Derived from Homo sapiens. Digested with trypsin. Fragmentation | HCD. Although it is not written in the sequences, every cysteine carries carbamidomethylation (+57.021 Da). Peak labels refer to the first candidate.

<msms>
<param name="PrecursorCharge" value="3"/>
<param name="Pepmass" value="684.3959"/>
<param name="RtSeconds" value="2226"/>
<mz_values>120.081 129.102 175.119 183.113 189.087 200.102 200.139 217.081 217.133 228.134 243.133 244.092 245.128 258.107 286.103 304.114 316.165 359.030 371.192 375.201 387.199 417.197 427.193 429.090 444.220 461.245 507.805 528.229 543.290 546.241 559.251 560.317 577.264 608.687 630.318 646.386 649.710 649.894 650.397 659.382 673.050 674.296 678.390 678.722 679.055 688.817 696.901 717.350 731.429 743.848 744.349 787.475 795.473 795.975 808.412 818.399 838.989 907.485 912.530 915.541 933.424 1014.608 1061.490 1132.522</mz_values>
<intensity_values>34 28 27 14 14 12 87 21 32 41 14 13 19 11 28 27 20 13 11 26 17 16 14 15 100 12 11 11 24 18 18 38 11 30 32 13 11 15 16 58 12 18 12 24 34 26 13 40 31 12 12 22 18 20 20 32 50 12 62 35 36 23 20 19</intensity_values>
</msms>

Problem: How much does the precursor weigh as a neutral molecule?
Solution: 2050.166 Da, i.e. (m/z − 1.00728) × 3.

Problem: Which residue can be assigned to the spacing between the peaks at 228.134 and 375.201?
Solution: The residue matching the gap of 147.067 is phenylalanine (F), residue mass 147.068.

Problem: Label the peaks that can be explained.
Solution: 120.081 is imm F, 175.119 is y1, 200.139 is a2, 228.134 is b2, 375.201 is b3, 444.220 is b4-18, 461.245 is y4, 507.805 is y10^2+, 543.290 is y5-17, 560.317 is y5, 608.687 is y17^3+, 649.894 is y13^2+, 650.397 is y13^2+ isotope, 659.382 is y6, 678.390 is precursor-18^3+, 678.722 is precursor-17^3+, 679.055 is precursor-17^3+ isotope, 696.901 is b13^2+, 731.429 is y14^2+, 787.475 is y7, 795.473 is y15^2+, 795.975 is b15^2+, 838.989 is y16^2+, 912.530 is y17^2+, 915.541 is y9, 1014.608 is y10

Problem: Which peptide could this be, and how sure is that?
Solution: NLFSKYGKVVGAKVVTNAR
Assignment confidence: 0.99